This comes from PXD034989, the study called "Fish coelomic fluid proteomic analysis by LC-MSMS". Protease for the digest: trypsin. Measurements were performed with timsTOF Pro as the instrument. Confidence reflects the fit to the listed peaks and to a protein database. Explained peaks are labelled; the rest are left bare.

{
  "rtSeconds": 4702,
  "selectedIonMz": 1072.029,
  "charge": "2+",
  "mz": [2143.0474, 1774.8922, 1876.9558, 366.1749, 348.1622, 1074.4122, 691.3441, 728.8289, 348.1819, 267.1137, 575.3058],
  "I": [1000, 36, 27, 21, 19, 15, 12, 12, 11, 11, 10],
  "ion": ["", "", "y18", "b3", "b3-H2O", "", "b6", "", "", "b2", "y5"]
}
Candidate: HEVPDIGADATSYVLEGLEK (weak, 60%); or none of these (weak, 40%)